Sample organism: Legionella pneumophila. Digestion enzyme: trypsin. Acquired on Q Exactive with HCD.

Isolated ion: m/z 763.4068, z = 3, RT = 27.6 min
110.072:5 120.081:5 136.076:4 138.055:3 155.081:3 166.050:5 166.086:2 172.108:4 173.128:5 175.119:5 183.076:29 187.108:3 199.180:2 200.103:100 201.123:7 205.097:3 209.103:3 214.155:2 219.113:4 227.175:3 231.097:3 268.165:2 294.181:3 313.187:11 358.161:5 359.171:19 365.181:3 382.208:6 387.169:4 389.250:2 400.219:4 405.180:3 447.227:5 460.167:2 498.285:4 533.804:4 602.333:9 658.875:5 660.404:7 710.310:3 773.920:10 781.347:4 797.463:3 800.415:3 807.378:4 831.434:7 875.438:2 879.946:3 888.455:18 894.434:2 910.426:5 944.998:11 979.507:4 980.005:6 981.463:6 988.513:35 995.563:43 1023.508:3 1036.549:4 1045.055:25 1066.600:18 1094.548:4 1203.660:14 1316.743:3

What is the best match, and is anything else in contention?
* AQISLNDTEIHAPTHGTILTR	99%

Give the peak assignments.
175.119 y(1), 389.250 y(3), 660.404 y(6), 797.463 y(7), 995.563 y(9), 498.285 y(9)²⁺, 1066.600 y(10), 533.804 y(10)²⁺, 1203.660 y(11), 602.333 y(11)²⁺, 1316.743 y(12), 658.875 y(12)²⁺, 773.920 y(14)²⁺, 831.434 y(15)²⁺, 888.455 y(16)²⁺, 944.998 y(17)²⁺, 988.513 y(18)²⁺, 1045.055 y(19)²⁺, 200.103 b(2), 313.187 b(3), 400.219 b(4), 879.946 y(16)-NH3²⁺, 979.507 y(18)-H2O²⁺, 980.005 y(18)-NH3²⁺, 1036.549 y(19)-NH3²⁺, 183.076 b(2)-NH3, 382.208 b(4)-H2O, 172.108 a(2), 173.128 int IS-CO, 199.180 int IL-CO, 201.123 int IS, 209.103 int HA, 227.175 int IL, 231.097 int TE, 460.167 int NDTE, 110.072 H immonium